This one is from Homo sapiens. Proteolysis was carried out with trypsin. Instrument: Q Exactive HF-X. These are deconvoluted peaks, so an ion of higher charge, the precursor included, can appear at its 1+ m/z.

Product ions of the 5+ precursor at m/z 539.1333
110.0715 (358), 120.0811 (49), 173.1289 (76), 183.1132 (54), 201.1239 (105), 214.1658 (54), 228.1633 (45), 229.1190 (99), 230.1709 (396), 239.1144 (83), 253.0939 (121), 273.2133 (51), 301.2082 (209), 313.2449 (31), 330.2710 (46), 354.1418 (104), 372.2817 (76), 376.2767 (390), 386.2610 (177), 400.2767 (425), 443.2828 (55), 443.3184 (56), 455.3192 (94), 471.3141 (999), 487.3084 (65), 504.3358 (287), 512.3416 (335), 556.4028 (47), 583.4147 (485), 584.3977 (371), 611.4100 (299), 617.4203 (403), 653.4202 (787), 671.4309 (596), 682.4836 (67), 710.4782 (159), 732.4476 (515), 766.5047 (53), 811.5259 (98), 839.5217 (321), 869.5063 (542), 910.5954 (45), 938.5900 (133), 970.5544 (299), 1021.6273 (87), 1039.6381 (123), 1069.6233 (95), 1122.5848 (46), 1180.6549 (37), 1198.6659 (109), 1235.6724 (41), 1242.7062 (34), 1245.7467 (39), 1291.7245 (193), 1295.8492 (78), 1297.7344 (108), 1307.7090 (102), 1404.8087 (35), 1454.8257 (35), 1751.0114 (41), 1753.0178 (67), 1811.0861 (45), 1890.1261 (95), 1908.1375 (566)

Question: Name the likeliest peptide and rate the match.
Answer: (+229.16)-AVAISLPK(+229.16)GVVEVTHDLQK(+229.16)
Posterior probability: 0.98

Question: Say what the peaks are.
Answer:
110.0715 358 imm. H
120.0811 49 ?
173.1289 76 int IS-CO
183.1132 54 int IS-H2O
201.1239 105 int IS
214.1658 54 ?
228.1633 45 ?
229.1190 99 int VE
230.1709 396 cleaved tag
239.1144 83 int TH
253.0939 121 int HD
273.2133 51 a(1)
301.2082 209 b(1)
313.2449 31 ?
330.2710 46 ?
354.1418 104 int THD
372.2817 76 a(2)
376.2767 390 y(1)
386.2610 177 ?
400.2767 425 b(2)
443.2828 55 ?
443.3184 56 a(3)
455.3192 94 int PK(+229.16)
471.3141 999 b(3)
487.3084 65 y(2)-NH3
504.3358 287 y(2)
512.3416 335 int PK(+229.16)G
556.4028 47 a(4)
583.4147 485 ?
584.3977 371 b(4)
611.4100 299 b(8)-NH3++
617.4203 403 y(3)
653.4202 787 b(5)-H2O
671.4309 596 b(5)
682.4836 67 ?
710.4782 159 int PK(+229.16)GVV
732.4476 515 y(4)
766.5047 53 b(6)-H2O
811.5259 98 ?
839.5217 321 int PK(+229.16)GVVE
869.5063 542 y(5)
910.5954 45 ?
938.5900 133 ?
970.5544 299 y(6)
1021.6273 87 ?
1039.6381 123 ?
1069.6233 95 y(7)
1122.5848 46 ?
1180.6549 37 y(8)-H2O
1198.6659 109 y(8)
1235.6724 41 ?
1242.7062 34 ?
1245.7467 39 ?
1291.7245 193 ?
1295.8492 78 b(9)
1297.7344 108 y(9)
1307.7090 102 ?
1404.8087 35 ?
1454.8257 35 ?
1751.0114 41 ?
1753.0178 67 ?
1811.0861 45 y(12)
1890.1261 95 y(13)-H2O
1908.1375 566 y(13)

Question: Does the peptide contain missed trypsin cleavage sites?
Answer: Yes: after K8 (1 in all).

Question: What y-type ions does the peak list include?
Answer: y1, y2, y3, y4, y5, y6, y7, y8, y9, y12 and y13.

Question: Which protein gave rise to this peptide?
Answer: Serpin H1 (SERPINH1, P50454), residues 301 to 319.